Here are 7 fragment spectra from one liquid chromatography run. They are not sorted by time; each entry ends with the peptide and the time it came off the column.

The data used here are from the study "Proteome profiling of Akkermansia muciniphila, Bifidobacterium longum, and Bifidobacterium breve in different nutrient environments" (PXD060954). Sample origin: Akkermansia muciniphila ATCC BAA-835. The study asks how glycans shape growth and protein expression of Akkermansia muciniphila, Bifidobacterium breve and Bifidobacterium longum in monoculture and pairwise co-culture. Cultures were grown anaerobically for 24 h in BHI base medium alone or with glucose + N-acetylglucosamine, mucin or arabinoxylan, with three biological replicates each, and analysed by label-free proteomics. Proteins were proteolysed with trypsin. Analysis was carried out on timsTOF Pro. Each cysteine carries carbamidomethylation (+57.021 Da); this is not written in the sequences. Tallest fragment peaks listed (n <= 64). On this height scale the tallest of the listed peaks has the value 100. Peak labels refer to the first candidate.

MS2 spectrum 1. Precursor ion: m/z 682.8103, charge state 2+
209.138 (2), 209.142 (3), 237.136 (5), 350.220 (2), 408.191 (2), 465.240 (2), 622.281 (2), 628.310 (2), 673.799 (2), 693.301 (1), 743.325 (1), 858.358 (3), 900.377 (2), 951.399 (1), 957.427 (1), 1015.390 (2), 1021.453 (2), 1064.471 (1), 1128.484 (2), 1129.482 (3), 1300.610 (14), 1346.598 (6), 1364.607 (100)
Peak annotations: y3 = 408.191; y5 = 622.281; y7 = 900.377; y8 = 1015.390; y9 = 1128.484; b2 = 237.136; b3 = 350.220; b4 = 465.240; b5 = 628.310; b6 = 743.325; b7 = 858.358; b8 = 957.427; y8-CH4SO = 951.399; a2 = 209.138; precursor-H2O++ = 673.799; precursor = 1364.607
Possible sequences: {"HVLDYDDVM(+15.99)NK": "very strong, 99%"}
Elution time: 10.6 minutes

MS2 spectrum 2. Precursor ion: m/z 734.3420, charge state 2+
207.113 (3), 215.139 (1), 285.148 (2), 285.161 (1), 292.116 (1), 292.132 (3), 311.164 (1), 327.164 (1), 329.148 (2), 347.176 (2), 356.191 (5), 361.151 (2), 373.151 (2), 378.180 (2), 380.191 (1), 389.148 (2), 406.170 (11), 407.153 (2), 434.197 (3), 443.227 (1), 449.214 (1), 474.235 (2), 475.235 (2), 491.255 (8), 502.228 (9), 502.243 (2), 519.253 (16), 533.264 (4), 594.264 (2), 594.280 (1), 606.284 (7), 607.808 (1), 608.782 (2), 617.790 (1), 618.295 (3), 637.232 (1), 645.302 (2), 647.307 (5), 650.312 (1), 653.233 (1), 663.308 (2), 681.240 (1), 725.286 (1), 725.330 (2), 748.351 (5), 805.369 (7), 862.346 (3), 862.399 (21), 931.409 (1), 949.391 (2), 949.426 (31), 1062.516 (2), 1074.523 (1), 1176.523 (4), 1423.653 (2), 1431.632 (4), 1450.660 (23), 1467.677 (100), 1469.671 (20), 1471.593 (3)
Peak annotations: y4 = 434.197; y5 = 533.264; y6 = 647.307; y7 = 748.351; y8 = 805.369; y9 = 862.399; y10 = 949.426; y11 = 1062.516; b3 = 292.132; b4 = 406.170; b5 = 519.253; b6 = 606.284; b7 = 663.308; y10-H2O = 931.409; y13-NH3++ = 608.782; b4-NH3 = 389.148; b5-NH3 = 502.228; b7-H2O = 645.302; a2 = 207.113; a5 = 491.255; precursor-H2O++ = 725.330; precursor = 1467.677; internal-AGNI = 356.191
Possible sequences: {"YAGNISGGTNVSGDR": "very strong, 99%"}
Elution time: 9.3 minutes

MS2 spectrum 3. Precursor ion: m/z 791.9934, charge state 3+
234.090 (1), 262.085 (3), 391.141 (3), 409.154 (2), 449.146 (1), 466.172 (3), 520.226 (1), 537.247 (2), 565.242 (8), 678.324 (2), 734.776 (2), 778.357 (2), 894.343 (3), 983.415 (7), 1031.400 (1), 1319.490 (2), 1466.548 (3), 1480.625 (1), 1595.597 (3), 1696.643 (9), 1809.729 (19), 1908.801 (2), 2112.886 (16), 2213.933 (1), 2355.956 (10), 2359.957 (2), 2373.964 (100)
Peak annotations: y8 = 894.343; y9 = 1031.400; y11 = 1319.490; y12 = 1466.548; y13 = 1595.597; y14 = 1696.643; y15 = 1809.729; y16 = 1908.801; y17++ = 983.415; y18 = 2112.886; y19 = 2213.933; b2 = 262.085; b3 = 409.154; b4 = 466.172; b5 = 565.242; b6 = 678.324; b12 = 1480.625; b3-H2O = 391.141; a2 = 234.090; a5 = 537.247; precursor = 2373.964
Possible sequences: {"CTFGVLTEFCQHPGSCECGK": "very strong, 99%"}
Elution time: 18.4 minutes

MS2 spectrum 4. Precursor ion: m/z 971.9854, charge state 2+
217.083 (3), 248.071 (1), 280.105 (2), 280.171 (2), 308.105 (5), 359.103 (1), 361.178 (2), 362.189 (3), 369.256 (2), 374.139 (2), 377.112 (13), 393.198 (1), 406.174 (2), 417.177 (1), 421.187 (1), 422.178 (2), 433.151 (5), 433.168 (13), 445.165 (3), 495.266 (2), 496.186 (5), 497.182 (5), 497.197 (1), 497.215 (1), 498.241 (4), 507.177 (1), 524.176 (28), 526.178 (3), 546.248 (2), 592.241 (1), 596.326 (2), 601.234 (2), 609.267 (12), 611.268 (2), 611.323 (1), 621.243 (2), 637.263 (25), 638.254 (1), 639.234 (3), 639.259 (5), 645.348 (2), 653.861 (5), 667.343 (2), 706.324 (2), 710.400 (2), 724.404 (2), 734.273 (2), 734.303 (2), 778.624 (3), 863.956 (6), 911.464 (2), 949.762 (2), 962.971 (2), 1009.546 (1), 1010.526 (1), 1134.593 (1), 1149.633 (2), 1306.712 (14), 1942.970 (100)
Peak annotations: y3 = 361.178; y4 = 498.241; y5 = 611.323; y6 = 724.404; y9 = 1009.546; y12 = 1306.712; y12++ = 653.861; y13++ = 710.400; y15++ = 863.956; b2 = 217.083; b3 = 377.112; b4 = 524.176; b5 = 637.263; b6 = 734.303; y11-H2O++ = 596.326; y12-NH3++ = 645.348; b3-H2O = 359.103; a4 = 496.186; a5 = 609.267; a6 = 706.324; precursor-H2O++ = 962.971; precursor = 1942.970; internal-CFI = 421.187
Possible sequences: {"SECFIPTVVDALIHADR": "very strong, 99%"}
Elution time: 26.0 minutes

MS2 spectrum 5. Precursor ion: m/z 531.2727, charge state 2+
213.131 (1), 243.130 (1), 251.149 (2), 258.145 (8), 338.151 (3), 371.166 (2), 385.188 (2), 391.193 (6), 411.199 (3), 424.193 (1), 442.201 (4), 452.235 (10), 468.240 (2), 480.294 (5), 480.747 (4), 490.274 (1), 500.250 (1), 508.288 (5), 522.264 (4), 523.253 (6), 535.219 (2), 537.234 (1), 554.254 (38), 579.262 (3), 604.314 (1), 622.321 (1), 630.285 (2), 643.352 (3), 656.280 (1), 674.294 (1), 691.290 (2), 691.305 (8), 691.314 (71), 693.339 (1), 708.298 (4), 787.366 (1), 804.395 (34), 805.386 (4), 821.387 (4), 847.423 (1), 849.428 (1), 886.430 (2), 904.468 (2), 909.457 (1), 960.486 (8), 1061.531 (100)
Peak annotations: y3 = 391.193; y4 = 554.254; y5 = 691.314; y6 = 804.395; y7++ = 452.235; y8 = 960.486; y8++ = 480.747; b3 = 258.145; b5 = 508.288; y4-NH3 = 537.234; y5-NH3 = 674.294; y6-NH3 = 787.366; y7-NH3 = 886.430; b5-H2O = 490.274; a5 = 480.294; precursor-H2O++ = 522.264; precursor = 1061.531; internal-IH = 251.149
Possible sequences: {"TGVIHYTDR": "very strong, 99%"}
Elution time: 8.9 minutes

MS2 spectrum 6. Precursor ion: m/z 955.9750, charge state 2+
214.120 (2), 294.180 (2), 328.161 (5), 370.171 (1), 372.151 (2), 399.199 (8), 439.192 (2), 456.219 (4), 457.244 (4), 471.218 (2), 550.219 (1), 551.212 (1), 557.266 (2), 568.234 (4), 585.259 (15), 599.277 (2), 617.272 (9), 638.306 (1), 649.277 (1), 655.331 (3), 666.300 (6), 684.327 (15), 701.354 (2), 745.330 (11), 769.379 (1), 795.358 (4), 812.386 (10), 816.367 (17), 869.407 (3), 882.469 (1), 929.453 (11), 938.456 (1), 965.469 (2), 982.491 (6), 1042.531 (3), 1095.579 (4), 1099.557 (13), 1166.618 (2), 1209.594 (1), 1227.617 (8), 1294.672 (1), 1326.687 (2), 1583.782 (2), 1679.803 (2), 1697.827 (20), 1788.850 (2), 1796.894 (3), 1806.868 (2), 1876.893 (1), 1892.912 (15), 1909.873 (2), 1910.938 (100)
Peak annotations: y2 = 294.180; y3 = 457.244; y4 = 617.272; y5 = 745.330; y6 = 816.367; y7 = 929.453; y8 = 1042.531; y9 = 1099.557; y10 = 1227.617; y11 = 1326.687; y14 = 1583.782; y15 = 1697.827; y16 = 1796.894; b2 = 214.120; b3 = 328.161; b4 = 399.199; b5 = 456.219; b6 = 585.259; b7 = 684.327; b8 = 812.386; b9 = 869.407; b10 = 982.491; b11 = 1095.579; b12 = 1166.618; b13 = 1294.672; y11-NH3++ = 655.331; y15-H2O = 1679.803; b5-NH3 = 439.192; b6-NH3 = 568.234; b8-NH3 = 795.358; b10-NH3 = 965.469; a6 = 557.266; precursor = 1910.938; internal-NAGE = 372.151
Possible sequences: {"NVNAGEVQGLLAQCYFK": "very strong, 99%"}
Elution time: 21.1 minutes

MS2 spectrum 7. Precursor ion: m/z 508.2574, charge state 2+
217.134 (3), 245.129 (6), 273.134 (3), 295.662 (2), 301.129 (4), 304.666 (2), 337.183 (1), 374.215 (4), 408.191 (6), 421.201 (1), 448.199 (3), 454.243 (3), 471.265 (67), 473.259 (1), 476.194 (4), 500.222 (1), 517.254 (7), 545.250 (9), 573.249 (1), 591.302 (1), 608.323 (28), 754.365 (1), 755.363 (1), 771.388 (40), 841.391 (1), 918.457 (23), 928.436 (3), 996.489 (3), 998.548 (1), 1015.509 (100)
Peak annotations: y3 = 374.215; y4 = 471.265; y5 = 608.323; y5++ = 304.666; y6 = 771.388; y7 = 918.457; b2 = 245.129; b3 = 408.191; b4 = 545.250; b7 = 841.391; b7++ = 421.201; y4-NH3 = 454.243; y5-NH3 = 591.302; y6-NH3 = 754.365; a2 = 217.134; a4 = 517.254; precursor = 1015.509; internal-YH-CO = 273.134; internal-YH = 301.129; internal-FYH = 448.199
Possible sequences: {"PFYHPAQR": "very strong, 99%"}
Elution time: 12.0 minutes